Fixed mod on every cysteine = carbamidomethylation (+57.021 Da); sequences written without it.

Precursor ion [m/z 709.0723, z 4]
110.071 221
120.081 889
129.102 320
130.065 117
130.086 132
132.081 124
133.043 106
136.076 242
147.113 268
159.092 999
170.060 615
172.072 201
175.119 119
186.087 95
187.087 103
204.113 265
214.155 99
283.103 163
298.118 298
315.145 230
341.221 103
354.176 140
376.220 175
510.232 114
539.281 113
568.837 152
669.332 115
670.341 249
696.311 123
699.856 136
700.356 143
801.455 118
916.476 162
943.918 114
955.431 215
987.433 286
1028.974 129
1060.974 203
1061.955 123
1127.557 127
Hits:
  WQQGNVFSCSVM[Oxidation]HEALH[Oxidation]NHYTQK [unlikely, 15%]
  WQQGNVFSCSVM[Oxidation]HEALHNH[Oxidation]YTQK [unlikely, 15%]
Precursor neutral mass: 2832.260 Da
Annotated peaks under the best match: 159.092 imm W, 120.081 imm F, 129.102 y1-H2O+, 298.118 b2-NH3+, 987.433 y16++, 147.113 y1+, 136.076 imm Y, 315.145 b2+, 110.071 imm H, 955.431 y16-CH4SO++, 1060.974 y17++, 172.072 int(GN), 376.220 y3+, 130.086 y1-NH3+, 1028.974 y17-CH4SO++, 1127.557 y9+, 696.311 b6-NH3+, 943.918 y15++, 539.281 y4+, 133.043 imm C(cam), 186.087 int(QG)

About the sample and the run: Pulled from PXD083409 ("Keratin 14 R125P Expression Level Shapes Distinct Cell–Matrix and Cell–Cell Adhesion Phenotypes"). The sample derives from Homo sapiens. Conditions of this sample: material: integrin adhesion complexes from keratinocytes; time: 72 h culture; extract: DTBP-crosslinked integrin adhesion complex isolation, in-gel trypsin digestion. Digestion of the proteins employed trypsin. Measurements were performed with Q Exactive HF as the instrument.